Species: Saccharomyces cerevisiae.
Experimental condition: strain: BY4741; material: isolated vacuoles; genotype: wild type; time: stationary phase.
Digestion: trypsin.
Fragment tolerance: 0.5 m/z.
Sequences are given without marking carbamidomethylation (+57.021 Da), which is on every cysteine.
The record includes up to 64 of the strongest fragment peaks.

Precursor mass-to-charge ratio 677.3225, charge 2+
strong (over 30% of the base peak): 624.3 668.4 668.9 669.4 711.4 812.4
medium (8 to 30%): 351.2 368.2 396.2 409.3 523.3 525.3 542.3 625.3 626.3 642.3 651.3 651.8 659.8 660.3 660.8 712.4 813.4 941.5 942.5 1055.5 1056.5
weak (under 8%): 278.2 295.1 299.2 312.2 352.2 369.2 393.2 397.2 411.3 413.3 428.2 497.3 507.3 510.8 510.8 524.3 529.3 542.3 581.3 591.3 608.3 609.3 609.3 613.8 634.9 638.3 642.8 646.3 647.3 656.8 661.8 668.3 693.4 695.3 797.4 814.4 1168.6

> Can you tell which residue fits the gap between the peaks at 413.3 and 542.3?
The separation is 129.0, consistent with glutamate (E) at residue mass 129.0.

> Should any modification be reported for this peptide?
No, there is none to report.

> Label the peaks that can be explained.
b3 at 299.2; b4-NH3 at 396.2; b4-NH3 M+1 at 397.2; y3 at 409.3; b4 at 413.3; y4 at 523.3; b5-NH3 at 525.3; b5 at 542.3; y5 at 624.3; b6-NH3 at 626.3; prec-H2O²⁺ at 668.4; y6-H2O at 693.4; y6 at 711.4; y7 at 812.4; y8 at 941.5; y8 M+1 at 942.5; y9 at 1055.5; y10 at 1168.6

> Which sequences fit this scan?
QGLNETSTNAYR (0.99)

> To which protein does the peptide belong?
V-type proton ATPase subunit C (VMA5, P31412), residues 87 to 98.